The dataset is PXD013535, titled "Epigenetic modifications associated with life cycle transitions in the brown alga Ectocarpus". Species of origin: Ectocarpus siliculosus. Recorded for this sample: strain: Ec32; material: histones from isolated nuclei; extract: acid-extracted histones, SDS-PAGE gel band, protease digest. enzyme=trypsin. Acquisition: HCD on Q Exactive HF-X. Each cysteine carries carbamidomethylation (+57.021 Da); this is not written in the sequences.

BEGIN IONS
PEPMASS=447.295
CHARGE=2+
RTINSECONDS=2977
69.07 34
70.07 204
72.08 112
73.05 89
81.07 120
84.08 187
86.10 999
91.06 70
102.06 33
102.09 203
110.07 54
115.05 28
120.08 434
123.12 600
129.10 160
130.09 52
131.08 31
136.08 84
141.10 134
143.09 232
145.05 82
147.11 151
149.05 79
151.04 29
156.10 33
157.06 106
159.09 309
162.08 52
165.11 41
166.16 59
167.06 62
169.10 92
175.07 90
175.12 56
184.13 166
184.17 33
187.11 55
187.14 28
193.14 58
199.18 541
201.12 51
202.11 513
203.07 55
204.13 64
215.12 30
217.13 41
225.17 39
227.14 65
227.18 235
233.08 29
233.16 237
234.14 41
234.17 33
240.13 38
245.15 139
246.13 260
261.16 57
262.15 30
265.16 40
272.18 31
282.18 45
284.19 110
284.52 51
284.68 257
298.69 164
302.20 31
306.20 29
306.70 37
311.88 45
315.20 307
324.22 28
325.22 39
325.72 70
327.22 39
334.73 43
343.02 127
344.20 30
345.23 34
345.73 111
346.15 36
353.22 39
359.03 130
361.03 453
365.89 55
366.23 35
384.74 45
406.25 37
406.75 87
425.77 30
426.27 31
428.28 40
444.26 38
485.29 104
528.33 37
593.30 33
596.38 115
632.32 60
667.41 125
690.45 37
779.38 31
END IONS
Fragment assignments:
mz,ion
147.11,y1 +K
315.20,y3 +PA
428.28,y4 +L
596.38,y6 +PA
298.69,y6^2
667.41,y7 +A
227.18,b2 +LI
129.10,y1-H2O
130.09,y1-NH3
201.12,y2-NH3
199.18,a2
240.13,int APA
282.18,int IAP
353.22,int IAPA
70.07,imm P
84.08,imm K-NH3
86.10,imm L/I
Top candidate: LIAPALPAK
Confidence in the match: 0.98
PTMs: none
Formula: C43H76N10O10
Source protein: indole-3-glycerol-phosphate synthase (IGPS, D8LBG8)
Residues: 776-784
Observed mass: 892.575 Da
Residues whose order the peaks leave open: P4-A5, P7-A8